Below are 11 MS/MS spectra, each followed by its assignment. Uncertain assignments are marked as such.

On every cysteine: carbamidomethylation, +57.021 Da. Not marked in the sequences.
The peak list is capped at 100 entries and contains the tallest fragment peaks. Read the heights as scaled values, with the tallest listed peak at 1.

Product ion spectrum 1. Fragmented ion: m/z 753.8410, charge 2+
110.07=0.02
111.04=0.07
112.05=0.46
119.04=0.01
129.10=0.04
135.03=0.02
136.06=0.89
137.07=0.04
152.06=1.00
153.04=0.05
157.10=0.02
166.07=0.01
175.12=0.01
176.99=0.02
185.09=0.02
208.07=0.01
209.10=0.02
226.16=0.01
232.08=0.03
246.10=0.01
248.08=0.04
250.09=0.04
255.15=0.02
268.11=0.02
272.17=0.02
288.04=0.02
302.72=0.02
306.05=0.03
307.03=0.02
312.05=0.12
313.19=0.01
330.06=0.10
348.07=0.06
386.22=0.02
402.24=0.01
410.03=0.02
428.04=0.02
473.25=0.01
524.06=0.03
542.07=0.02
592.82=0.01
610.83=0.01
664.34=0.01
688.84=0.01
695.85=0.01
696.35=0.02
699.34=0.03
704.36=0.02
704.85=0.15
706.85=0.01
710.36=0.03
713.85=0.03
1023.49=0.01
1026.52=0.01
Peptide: GATRPSAS(ph)PESNPR (0.70); or GATRPS(ph)ASPESNPR (0.15)
Observed mass: 1505.667 Da
Ions assigned for the leading candidate:
* 175.12 = y1
* 255.15 = y2-NH3
* 272.17 = y2
* 386.22 = b4
* 473.25 = y4
* 699.34 = y6
* 704.85 = parent-H3PO4^2
* 710.36 = b8-H3PO4
* 1023.49 = b11-H3PO4

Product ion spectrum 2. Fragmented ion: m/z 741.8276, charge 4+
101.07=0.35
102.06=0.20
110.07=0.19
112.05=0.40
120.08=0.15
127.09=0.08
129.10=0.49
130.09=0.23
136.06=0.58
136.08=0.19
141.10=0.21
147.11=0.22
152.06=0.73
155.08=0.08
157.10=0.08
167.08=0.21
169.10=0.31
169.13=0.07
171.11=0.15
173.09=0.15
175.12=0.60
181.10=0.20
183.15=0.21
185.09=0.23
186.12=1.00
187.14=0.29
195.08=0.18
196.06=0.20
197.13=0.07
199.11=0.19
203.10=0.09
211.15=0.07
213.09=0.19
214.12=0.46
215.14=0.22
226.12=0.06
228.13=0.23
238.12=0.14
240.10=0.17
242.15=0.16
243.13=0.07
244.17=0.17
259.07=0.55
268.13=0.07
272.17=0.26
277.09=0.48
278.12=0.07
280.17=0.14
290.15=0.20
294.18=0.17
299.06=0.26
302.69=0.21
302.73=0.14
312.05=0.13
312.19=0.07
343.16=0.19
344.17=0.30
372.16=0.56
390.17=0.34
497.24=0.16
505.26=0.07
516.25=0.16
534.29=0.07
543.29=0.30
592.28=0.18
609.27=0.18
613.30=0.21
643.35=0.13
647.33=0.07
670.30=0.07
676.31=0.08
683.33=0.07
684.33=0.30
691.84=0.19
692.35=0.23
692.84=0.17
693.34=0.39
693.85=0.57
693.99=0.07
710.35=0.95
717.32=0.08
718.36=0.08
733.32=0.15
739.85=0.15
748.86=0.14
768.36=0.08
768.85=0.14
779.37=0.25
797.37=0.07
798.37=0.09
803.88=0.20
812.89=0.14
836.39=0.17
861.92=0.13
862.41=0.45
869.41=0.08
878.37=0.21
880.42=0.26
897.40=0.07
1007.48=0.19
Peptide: NVETASDPTIVQQGSSS(ph)PELGRSS(ph)TTR (0.15); or NVETASDPTIVQQGSSS(ph)PELGRS(ph)STTR (0.15); or NVETASDPTIVQQGSS(ph)SPELGRSS(ph)TTR (0.05); or NVETASDPTIVQQGSS(ph)SPELGRS(ph)STTR (0.05)
Observed mass: 2963.281 Da
Ions assigned for the leading candidate:
* 101.07 = imm(Q)
* 102.06 = imm(E)
* 175.12 = y1
* 186.12 = a2
* 214.12 = b2
* 343.16 = b3
* 497.24 = b5-H2O
* 543.29 = y10-H3PO4^2
* 592.28 = y10^2
* 897.40 = b9-H2O

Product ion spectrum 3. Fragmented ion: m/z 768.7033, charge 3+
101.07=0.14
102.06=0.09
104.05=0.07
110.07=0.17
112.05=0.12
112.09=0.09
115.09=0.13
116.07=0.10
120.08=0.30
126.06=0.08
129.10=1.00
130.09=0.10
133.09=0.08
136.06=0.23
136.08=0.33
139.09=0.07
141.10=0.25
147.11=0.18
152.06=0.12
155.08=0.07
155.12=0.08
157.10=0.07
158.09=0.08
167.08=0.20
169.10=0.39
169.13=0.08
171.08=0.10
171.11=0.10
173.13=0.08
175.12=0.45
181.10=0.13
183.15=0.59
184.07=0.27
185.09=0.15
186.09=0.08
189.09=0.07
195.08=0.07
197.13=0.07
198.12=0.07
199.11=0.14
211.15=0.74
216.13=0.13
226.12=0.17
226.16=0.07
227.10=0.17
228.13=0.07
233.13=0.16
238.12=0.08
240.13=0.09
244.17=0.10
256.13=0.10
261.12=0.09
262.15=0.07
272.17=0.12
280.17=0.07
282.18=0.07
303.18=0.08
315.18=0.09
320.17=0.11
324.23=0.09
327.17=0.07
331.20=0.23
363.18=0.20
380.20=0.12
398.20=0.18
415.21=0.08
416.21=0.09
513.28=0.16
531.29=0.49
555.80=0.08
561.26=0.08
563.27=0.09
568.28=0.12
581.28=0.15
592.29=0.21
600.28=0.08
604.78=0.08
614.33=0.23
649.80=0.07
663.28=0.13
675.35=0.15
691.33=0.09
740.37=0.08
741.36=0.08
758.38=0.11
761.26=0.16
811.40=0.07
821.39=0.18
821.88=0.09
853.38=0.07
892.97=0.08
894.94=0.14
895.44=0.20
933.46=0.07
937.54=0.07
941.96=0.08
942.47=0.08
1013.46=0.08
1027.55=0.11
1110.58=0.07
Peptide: IPLPASFGSKT(ph)PTSKT(ph)PTASR (0.80); or IPLPASFGSKT(ph)PTS(ph)KTPTASR (0.05)
Observed mass: 2303.088 Da
Ions assigned for the leading candidate:
* 112.09 = imm(R-NH3)
* 120.08 = imm(F)
* 158.09 = y1-NH3
* 175.12 = y1
* 183.15 = a2
* 211.15 = b2
* 238.12 = int(PAS-H2O)
* 256.13 = int(PAS)
* 262.15 = y2
* 282.18 = int(LPA)
* 315.18 = y3-H2O
* 324.23 = b3
* 513.28 = y5-H2O
* 531.29 = y5
* 563.27 = y10^2
* 604.78 = y11-H3PO4^2
* 614.33 = y6-H3PO4
* 941.96 = y18-H3PO4^2
* 1027.55 = y10-H3PO4

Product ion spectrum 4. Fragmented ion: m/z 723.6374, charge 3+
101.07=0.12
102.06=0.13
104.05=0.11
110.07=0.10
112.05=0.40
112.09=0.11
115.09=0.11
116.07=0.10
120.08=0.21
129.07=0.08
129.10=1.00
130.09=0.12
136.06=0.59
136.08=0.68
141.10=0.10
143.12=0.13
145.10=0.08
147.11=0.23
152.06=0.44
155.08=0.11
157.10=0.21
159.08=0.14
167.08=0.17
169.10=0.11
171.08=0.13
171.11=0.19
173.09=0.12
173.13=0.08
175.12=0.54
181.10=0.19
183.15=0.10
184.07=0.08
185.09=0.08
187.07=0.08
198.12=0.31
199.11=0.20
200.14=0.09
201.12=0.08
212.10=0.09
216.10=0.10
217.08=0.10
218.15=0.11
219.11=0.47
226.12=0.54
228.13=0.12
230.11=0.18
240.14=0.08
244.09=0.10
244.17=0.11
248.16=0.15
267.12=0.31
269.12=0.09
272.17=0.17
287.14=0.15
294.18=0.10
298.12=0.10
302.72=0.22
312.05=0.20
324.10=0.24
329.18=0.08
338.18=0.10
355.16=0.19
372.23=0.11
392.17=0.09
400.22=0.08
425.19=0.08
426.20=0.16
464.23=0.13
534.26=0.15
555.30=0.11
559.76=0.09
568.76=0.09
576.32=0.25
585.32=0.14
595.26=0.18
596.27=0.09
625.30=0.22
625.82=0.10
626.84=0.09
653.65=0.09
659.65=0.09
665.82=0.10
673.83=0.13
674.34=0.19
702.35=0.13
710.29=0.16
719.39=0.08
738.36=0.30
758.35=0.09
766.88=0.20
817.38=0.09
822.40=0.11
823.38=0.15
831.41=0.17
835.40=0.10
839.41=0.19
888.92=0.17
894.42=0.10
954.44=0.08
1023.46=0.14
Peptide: GVSTGGEYPSS(ph)PMTGFSNTGR (0.75); or GVSTGGEYPS(ph)SPMTGFSNTGR (0.10)
Observed mass: 2167.890 Da
Ions assigned for the leading candidate:
* 102.06 = imm(E)
* 104.05 = imm(M)
* 112.09 = imm(R-NH3)
* 120.08 = imm(F)
* 129.10 = a2
* 136.08 = imm(Y)
* 157.10 = b2
* 175.12 = y1
* 216.10 = int(TGG)
* 226.12 = b3-H2O
* 244.09 = int(GGE)
* 534.26 = y5
* 568.76 = y11-H3PO4^2
* 738.36 = y7
* 839.41 = y8

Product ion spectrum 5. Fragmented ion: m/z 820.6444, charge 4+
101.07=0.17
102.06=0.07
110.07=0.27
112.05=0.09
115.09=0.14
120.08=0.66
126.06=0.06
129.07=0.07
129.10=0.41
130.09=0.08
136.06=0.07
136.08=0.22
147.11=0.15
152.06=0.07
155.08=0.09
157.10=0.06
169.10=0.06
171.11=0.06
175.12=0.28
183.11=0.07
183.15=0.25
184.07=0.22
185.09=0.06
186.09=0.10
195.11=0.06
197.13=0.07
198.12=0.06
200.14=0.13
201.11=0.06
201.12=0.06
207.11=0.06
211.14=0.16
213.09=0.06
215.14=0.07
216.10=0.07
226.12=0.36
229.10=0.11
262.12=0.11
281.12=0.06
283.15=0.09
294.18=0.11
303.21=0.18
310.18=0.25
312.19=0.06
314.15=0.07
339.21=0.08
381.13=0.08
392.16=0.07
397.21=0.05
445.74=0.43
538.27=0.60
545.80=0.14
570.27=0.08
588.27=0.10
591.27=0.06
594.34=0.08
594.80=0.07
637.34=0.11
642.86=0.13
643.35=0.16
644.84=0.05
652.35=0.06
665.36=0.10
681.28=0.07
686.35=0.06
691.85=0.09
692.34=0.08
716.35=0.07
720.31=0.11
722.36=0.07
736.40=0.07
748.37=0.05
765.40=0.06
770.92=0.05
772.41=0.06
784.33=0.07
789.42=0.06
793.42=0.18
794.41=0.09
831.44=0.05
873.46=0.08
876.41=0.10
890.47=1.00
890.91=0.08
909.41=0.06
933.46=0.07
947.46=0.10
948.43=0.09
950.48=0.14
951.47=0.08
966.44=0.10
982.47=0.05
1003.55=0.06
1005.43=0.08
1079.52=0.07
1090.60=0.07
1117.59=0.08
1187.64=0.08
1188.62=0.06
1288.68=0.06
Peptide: KAS(ph)TTSQLSVDLEDEHGIPQIGQQVPMYK (0.40); or KASTT(ph)SQLSVDLEDEHGIPQIGQQVPMYK (0.15); or KAST(ph)TSQLSVDLEDEHGIPQIGQQVPMYK (0.15); or KASTTS(ph)QLSVDLEDEHGIPQIGQQVPMYK (0.15)
Observed mass: 3278.548 Da
Ions assigned for the leading candidate:
* 101.07 = imm(Q)
* 102.06 = imm(E)
* 110.07 = imm(H)
* 129.10 = y1-H2O
* 130.09 = y1-NH3
* 136.08 = imm(Y)
* 147.11 = y1
* 183.11 = b2-NH3
* 184.07 = b3^2
* 200.14 = b2
* 310.18 = y2
* 314.15 = int(GQQ)
* 339.21 = int(IPQ)
* 392.16 = int(PMY)
* 538.27 = y4
* 637.34 = y5
* 644.84 = y11^2
* 652.35 = int(PQIGQQ)
* 686.35 = b7-H3PO4
* 748.37 = y6-NH3
* 765.40 = y6
* 784.33 = b7
* 933.46 = y8-NH3
* 947.46 = b18-H3PO4^2
* 950.48 = y8
* 966.44 = b9-H2O
* 1288.68 = y11

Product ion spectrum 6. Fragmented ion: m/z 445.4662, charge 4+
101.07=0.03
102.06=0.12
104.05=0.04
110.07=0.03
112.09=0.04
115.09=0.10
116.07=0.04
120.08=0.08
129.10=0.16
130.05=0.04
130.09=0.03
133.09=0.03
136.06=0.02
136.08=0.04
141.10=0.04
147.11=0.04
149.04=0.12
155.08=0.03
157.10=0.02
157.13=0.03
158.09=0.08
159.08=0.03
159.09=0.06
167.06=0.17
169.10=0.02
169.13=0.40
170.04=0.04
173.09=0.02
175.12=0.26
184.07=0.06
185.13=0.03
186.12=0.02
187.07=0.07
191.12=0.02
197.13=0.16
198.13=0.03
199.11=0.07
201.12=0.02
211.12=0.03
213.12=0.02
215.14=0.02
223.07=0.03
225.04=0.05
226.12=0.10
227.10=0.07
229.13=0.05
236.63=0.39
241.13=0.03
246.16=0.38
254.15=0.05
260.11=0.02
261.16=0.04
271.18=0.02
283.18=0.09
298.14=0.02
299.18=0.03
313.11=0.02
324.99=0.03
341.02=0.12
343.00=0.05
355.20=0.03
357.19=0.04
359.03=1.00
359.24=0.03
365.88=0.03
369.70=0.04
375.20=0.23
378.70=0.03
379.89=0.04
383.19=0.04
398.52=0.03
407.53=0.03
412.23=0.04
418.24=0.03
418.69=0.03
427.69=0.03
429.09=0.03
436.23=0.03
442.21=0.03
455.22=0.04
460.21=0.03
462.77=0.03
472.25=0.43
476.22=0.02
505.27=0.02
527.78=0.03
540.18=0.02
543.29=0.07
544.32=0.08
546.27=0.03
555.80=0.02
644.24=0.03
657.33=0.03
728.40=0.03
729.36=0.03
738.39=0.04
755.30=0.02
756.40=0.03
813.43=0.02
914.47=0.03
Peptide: TRSDS(ph)KVPVGEAPEAR (0.40); or TRS(ph)DSKVPVGEAPEAR (0.30); or T(ph)RSDSKVPVGEAPEAR (0.30)
Observed mass: 1777.836 Da
Ions assigned for the leading candidate:
* 102.06 = imm(E)
* 112.09 = imm(R-NH3)
* 158.09 = y1-NH3
* 175.12 = y1
* 229.13 = y2-NH3
* 236.63 = y4^2
* 241.13 = b2-NH3
* 246.16 = y2
* 254.15 = int(PVG)
* 298.14 = int(EAP)
* 357.19 = y3-H2O
* 375.20 = y3
* 378.70 = b7-H3PO4^2
* 383.19 = int(PVGE)
* 418.69 = b7-H2O^2
* 427.69 = b7^2
* 442.21 = b4-H2O
* 460.21 = b4
* 472.25 = y4
* 476.22 = b8^2
* 505.27 = b10-H3PO4^2
* 543.29 = y5
* 657.33 = b6-H3PO4
* 755.30 = b6
* 756.40 = b7-H3PO4

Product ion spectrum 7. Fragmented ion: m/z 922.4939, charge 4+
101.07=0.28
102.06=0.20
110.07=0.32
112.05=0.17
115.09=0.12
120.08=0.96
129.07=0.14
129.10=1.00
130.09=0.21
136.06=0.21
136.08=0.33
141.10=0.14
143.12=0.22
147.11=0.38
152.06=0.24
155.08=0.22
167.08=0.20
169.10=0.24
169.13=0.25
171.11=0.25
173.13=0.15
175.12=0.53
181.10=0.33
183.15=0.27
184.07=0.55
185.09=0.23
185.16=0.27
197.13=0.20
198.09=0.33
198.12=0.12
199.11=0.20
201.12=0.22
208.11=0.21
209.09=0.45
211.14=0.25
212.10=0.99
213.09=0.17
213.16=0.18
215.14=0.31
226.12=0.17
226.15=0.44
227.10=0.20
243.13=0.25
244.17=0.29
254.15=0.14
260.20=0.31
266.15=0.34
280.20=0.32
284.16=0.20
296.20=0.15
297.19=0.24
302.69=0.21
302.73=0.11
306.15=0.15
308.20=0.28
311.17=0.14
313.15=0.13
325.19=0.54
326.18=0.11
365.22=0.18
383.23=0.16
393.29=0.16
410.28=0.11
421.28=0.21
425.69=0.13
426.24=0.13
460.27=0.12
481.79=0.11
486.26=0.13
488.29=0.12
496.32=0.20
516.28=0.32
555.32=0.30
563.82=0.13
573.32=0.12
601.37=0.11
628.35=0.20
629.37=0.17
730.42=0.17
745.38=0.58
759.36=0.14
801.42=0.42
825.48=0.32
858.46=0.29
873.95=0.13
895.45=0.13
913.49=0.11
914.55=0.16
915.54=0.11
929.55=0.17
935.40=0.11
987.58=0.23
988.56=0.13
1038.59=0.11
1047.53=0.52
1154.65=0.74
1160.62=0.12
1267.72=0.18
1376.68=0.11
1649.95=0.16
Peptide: QPPPLITS(ph)LQSAGLETPNLPVSVLPAKLPSEGDLK (0.40); or QPPPLITSLQSAGLET(ph)PNLPVSVLPAKLPSEGDLK (0.20); or QPPPLITSLQS(ph)AGLETPNLPVSVLPAKLPSEGDLK (0.15); or QPPPLIT(ph)SLQSAGLETPNLPVSVLPAKLPSEGDLK (0.15)
Observed mass: 3685.946 Da
Ions assigned for the leading candidate:
* 101.07 = a1
* 102.06 = imm(E)
* 129.10 = y1-H2O
* 130.09 = y1-NH3
* 147.11 = y1
* 198.12 = a2
* 208.11 = b2-H2O
* 209.09 = b2-NH3
* 226.12 = b2
* 260.20 = y2
* 266.15 = int(PVS-H2O)
* 284.16 = int(PVS)
* 297.19 = int(PAK)
* 306.15 = b3-NH3
* 308.20 = int(PPL)
* 313.15 = int(TPN)
* 325.19 = int(PNL)
* 383.23 = int(PVSV)
* 410.28 = int(LPAK)
* 421.28 = int(PPLI)
* 426.24 = int(TPNL)
* 496.32 = int(PVSVL)
* 516.28 = b5-NH3
* 629.37 = b6-NH3
* 730.42 = b7-NH3
* 745.38 = y7
* 825.48 = y16^2
* 858.46 = y8
* 929.55 = b9-H3PO4
* 987.58 = y19^2
* 1154.65 = y11
* 1267.72 = y12
* 1649.95 = y16

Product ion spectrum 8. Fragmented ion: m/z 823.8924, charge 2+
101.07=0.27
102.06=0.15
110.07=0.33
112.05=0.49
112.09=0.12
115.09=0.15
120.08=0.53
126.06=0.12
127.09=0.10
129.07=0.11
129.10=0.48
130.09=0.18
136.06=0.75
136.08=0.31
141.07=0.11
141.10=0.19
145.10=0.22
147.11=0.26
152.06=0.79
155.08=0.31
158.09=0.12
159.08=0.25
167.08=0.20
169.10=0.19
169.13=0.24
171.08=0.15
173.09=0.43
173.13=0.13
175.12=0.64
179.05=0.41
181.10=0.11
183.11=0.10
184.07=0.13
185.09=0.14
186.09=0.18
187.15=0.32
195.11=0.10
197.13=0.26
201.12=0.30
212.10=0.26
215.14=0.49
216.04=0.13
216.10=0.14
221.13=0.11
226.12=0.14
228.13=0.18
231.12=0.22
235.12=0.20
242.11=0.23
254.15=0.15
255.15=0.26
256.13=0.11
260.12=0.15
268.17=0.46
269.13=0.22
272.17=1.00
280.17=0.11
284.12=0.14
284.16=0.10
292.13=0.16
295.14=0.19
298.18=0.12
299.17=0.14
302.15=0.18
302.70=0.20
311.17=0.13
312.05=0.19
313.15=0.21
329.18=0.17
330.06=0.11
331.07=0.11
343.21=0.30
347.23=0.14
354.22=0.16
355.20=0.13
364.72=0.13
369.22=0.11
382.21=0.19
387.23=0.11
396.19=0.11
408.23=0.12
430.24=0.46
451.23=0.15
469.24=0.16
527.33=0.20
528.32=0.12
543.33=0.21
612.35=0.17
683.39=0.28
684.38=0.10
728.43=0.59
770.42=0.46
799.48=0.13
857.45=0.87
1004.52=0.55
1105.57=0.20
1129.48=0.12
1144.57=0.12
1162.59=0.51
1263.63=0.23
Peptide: ATLTGTFSSAS(ph)ISAPR (0.90); or ATLTGTFSS(ph)ASISAPR (0.05)
Observed mass: 1645.770 Da
Ions assigned for the leading candidate:
* 112.09 = imm(R-NH3)
* 120.08 = imm(F)
* 145.10 = a2
* 155.08 = b2-H2O
* 158.09 = y1-NH3
* 173.09 = b2
* 175.12 = y1
* 242.11 = int(TGT-H2O)
* 255.15 = y2-NH3
* 256.13 = int(SAP)
* 260.12 = int(TGT)
* 268.17 = b3-H2O
* 272.17 = y2
* 343.21 = y3
* 369.22 = b4-H2O
* 387.23 = b4
* 430.24 = y4
* 543.33 = y5
* 612.35 = y6-H3PO4
* 683.39 = y7-H3PO4
* 770.42 = y8-H3PO4
* 857.45 = y9-H3PO4
* 1004.52 = y10-H3PO4
* 1105.57 = y11-H3PO4
* 1162.59 = y12-H3PO4
* 1263.63 = y13-H3PO4

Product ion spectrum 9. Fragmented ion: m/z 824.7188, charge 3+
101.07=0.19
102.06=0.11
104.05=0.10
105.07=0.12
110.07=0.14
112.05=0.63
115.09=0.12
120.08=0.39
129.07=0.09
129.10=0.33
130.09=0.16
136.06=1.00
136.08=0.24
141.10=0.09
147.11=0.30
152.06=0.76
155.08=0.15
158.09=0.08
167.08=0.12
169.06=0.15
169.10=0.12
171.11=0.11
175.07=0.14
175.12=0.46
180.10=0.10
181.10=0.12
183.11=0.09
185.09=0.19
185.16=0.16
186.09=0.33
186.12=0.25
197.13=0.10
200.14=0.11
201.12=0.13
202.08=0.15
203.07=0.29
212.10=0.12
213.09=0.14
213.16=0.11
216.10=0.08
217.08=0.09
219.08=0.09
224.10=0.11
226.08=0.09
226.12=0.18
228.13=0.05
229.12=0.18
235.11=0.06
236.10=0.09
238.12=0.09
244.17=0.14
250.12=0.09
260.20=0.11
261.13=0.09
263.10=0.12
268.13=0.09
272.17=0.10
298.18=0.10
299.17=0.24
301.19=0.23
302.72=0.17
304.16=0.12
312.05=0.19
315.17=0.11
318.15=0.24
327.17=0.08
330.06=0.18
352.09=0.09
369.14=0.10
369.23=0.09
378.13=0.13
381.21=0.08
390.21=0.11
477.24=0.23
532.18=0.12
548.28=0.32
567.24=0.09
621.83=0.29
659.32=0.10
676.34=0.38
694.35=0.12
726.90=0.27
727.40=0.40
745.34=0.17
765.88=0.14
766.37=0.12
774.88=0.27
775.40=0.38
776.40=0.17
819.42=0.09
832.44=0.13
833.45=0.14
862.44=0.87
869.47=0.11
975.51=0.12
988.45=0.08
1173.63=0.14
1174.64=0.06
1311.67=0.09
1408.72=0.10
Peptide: GQLM(ox)ASAATTPSS(ph)PTISVQASTNR (0.80); or GQLM(ox)ASAATT(ph)PSSPTISVQASTNR (0.05); or GQLM(ox)AS(ph)AATTPSSPTISVQASTNR (0.05)
Observed mass: 2471.135 Da
Ions assigned for the leading candidate:
* 101.07 = imm(Q)
* 104.05 = imm(M)
* 158.09 = a2
* 169.06 = b2-NH3
* 175.12 = y1
* 186.09 = b2
* 299.17 = b3
* 315.17 = int(SVQ)
* 352.09 = int(PSS(ph))
* 390.21 = y3
* 477.24 = y4
* 548.28 = y5
* 621.83 = y12-H3PO4^2
* 659.32 = y6-NH3
* 676.34 = y6
* 775.40 = y7
* 862.44 = y8
* 975.51 = y9
* 1173.63 = y11

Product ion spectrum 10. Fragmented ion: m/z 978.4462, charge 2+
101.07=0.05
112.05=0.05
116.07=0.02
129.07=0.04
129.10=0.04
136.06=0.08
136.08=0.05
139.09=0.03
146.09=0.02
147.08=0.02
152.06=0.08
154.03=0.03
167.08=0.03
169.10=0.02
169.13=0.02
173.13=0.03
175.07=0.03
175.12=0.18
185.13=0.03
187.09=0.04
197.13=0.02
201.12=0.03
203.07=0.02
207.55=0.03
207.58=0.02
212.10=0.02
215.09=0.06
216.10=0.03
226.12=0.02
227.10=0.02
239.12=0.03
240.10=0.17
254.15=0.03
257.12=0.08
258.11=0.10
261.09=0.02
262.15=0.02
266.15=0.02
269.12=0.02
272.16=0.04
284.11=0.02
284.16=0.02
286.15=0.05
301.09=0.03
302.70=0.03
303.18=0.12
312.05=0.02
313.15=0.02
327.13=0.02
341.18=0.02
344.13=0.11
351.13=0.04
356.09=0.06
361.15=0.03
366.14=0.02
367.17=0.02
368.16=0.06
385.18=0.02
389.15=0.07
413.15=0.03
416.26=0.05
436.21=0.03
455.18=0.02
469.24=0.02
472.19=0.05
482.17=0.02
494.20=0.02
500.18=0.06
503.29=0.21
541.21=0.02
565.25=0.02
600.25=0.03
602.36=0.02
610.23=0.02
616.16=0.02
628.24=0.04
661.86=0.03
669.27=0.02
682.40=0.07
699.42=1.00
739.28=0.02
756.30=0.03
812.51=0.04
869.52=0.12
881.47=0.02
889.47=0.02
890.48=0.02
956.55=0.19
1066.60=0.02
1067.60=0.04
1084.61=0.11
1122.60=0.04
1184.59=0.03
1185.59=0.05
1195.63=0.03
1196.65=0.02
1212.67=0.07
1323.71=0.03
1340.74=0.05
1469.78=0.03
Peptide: SST(ph)MEQQQSGIPVSIQR (0.85); or SS(ph)TMEQQQSGIPVSIQR (0.10)
Observed mass: 1954.878 Da
Ions assigned for the leading candidate:
* 101.07 = imm(Q)
* 147.08 = a2
* 169.13 = int(PV-CO)
* 173.13 = int(SI-CO)
* 175.07 = b2
* 175.12 = y1
* 197.13 = int(PV)
* 201.12 = int(SI)
* 216.10 = int(QS)
* 257.12 = int(QQ)
* 258.11 = b3-H3PO4
* 261.09 = int(ME)
* 266.15 = int(PVS-H2O)
* 284.16 = int(PVS)
* 286.15 = y2-NH3
* 303.18 = y2
* 356.09 = b3
* 385.18 = int(QQQ)
* 389.15 = b4-H3PO4
* 416.26 = y3
* 503.29 = y4
* 602.36 = y5
* 616.16 = b5
* 661.86 = y12-H2O^2
* 682.40 = y6-NH3
* 699.42 = y6
* 869.52 = y8
* 956.55 = y9
* 1066.60 = y10-H2O
* 1067.60 = y10-NH3
* 1084.61 = y10
* 1212.67 = y11
* 1323.71 = y12-NH3
* 1340.74 = y12
* 1469.78 = y13

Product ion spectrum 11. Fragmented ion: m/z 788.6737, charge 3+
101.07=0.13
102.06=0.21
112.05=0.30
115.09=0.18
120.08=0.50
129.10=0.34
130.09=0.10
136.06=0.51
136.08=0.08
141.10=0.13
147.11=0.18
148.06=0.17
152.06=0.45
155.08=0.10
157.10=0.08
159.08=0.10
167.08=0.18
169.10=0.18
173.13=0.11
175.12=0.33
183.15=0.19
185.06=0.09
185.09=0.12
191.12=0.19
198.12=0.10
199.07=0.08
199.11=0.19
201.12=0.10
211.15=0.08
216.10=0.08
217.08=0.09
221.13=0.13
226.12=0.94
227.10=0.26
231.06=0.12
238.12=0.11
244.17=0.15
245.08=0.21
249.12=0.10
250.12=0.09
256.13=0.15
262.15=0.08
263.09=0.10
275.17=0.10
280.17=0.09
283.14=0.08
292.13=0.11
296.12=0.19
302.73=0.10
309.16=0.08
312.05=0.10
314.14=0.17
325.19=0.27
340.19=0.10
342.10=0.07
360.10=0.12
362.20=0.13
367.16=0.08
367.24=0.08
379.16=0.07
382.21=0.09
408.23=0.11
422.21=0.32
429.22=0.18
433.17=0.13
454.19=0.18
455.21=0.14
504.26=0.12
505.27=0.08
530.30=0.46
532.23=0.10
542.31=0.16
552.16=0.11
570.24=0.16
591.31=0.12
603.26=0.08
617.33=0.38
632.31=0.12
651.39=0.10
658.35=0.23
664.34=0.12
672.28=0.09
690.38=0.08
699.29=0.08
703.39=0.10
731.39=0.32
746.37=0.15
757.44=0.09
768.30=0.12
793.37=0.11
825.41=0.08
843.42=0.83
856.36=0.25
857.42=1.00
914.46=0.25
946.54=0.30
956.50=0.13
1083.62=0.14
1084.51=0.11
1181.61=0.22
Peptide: SAS(ph)PEPLEDDESIAPESPASQK (0.85); or SASPEPLEDDES(ph)IAPESPASQK (0.10)
Observed mass: 2362.999 Da
Ions assigned for the leading candidate:
* 101.07 = imm(Q)
* 102.06 = imm(E)
* 129.10 = y1-H2O
* 130.09 = y1-NH3
* 147.11 = y1
* 159.08 = b2
* 238.12 = int(SPA-H2O)
* 256.13 = int(SPA)
* 275.17 = y2
* 296.12 = int(PES-H2O)
* 314.14 = int(PES)
* 340.19 = int(EPL)
* 342.10 = int(EDD-H2O)
* 360.10 = int(EDD)
* 362.20 = y3
* 422.21 = y8^2
* 454.19 = b5-H3PO4
* 505.27 = y10-H2O^2
* 530.30 = y5
* 570.24 = int(PLEDD)
* 617.33 = y6
* 664.34 = b7-H3PO4
* 699.29 = int(PLEDDE)
* 746.37 = y7
* 793.37 = b8-H3PO4
* 825.41 = y8-H2O
* 843.42 = y8
* 914.46 = y9

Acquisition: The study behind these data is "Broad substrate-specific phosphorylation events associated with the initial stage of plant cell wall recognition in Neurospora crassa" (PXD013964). Organism(s): Neurospora crassa. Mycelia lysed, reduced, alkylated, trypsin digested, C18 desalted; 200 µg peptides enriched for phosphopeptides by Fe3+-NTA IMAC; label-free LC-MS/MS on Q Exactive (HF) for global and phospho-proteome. Protein cleavage by trypsin.